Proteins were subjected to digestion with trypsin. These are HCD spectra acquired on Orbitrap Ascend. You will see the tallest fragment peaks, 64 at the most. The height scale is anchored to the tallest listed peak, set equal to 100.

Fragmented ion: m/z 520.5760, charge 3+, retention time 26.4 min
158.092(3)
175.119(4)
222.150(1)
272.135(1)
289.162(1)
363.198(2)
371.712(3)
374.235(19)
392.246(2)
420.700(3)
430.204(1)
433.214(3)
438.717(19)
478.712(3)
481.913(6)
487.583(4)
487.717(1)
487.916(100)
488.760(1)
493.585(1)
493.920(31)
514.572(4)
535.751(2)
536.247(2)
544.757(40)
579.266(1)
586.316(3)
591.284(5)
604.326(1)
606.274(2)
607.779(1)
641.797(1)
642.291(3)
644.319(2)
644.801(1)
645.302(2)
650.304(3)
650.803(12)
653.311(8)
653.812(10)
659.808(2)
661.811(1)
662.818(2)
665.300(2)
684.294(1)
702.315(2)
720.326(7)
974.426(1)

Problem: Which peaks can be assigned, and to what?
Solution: 175.119: y1; 289.162: y3; 433.214: y5; 591.284: y7; 720.326: y8; 438.717: y9^2; 544.757: y11^2; 684.294: b3; 420.700: b4^2; 158.092: y1-NH3; 272.135: y3-NH3; 702.315: y8-H2O; 430.204: y9-NH3^2; 974.426: y10-NH3; 487.717: y10-NH3^2; 535.751: y11-H2O^2; 536.247: y11-NH3^2; 586.316: b3-H3PO4; 371.712: b4-H3PO4^2; 644.319: b11-H3PO4^2; 487.916: parent-H3PO4^3; 514.572: parent-H2O^3

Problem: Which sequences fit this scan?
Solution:
- [+304.2071]-S[+79.9663]PDREASGSGGR | 0.99

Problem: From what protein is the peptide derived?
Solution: NF-kappa-B-activating protein (NKAP, Q8N5F7), residues 9 to 20.